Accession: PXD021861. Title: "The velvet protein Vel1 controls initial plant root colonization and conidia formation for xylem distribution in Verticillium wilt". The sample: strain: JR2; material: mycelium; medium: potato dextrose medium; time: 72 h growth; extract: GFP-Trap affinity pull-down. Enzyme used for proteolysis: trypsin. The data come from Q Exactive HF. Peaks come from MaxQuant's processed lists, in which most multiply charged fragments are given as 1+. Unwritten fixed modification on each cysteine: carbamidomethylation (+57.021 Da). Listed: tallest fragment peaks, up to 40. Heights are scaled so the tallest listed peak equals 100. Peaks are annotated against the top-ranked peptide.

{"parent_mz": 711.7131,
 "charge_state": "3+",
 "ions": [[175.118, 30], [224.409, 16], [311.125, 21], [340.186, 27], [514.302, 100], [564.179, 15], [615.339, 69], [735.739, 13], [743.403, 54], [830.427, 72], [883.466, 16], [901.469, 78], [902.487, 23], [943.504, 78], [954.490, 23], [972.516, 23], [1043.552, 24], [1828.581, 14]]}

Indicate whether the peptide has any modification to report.
The answer is no.

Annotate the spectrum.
[(175.12, "y1"), (514.30, "y4"), (615.34, "y5"), (743.40, "y6"), (901.47, "y8"), (972.52, "y9"), (1043.55, "y10"), (830.43, "b7"), (943.50, "b8"), (883.47, "y8-18"), (954.49, "y9-18"), (340.19, "internal PLE")]

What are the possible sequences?
YPLEIVDIFAAGTQTPLER 0.99

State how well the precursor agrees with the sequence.
Calculation gives m/z 711.7124, hence an error of +1.0 ppm.

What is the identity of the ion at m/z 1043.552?
The peak at m/z 1043.552 belongs to y10, i.e. the last 10 residues (AAGTQTPLER), charge 1+.

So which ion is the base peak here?
mz=514.302; ion=y4; description=the last 4 residues (PLER), charge 1+

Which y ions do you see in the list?
y1, y4, y5, y6, y8, y9 and y10.